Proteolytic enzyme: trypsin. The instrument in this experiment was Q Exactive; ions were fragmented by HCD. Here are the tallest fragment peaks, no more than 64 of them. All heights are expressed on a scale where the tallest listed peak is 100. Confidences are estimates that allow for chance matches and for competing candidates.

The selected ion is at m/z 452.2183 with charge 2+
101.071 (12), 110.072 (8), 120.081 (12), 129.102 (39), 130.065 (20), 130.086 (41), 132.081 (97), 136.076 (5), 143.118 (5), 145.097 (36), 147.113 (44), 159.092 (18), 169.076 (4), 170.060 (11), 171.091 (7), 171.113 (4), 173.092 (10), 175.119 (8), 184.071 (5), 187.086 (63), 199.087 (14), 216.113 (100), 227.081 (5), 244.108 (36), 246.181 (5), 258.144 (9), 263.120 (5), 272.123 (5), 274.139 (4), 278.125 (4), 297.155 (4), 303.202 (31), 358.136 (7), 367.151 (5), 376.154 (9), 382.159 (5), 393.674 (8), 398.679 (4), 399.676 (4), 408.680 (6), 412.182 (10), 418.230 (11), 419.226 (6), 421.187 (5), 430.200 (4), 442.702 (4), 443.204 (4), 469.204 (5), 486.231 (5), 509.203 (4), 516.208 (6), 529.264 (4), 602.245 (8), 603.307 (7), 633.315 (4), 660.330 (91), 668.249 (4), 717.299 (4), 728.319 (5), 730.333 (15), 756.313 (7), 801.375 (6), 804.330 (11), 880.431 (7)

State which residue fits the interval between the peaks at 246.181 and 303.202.
For a gap of 57.021, the match is glycine (G), with residue mass 57.021.

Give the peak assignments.
y1+ +K = 147.11; y2+ +V = 246.18; y3+ +G = 303.20; y4+ +D = 418.23; y6+ +GQ = 603.31; y7+ +G = 660.33; b2+ +GW = 244.11; y1-H2O+ = 129.10; y1-NH3+ = 130.09; y5-NH3+ = 529.26; a2+ = 216.11; internal DGV = 272.12; internal GGQD = 358.14; imm(Q) = 101.07; imm(W) = 159.09

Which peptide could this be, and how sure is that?
GWGGQDGVK (99%)

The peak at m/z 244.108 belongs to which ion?
For m/z 244.108, the assignment is b2+: the first 2 residues (GW), charge 1+.

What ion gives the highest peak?
At m/z 216.113 the ion is a2+, which denotes the first 2 residues (GW), charge 1+, minus CO.

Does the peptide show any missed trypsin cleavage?
None present.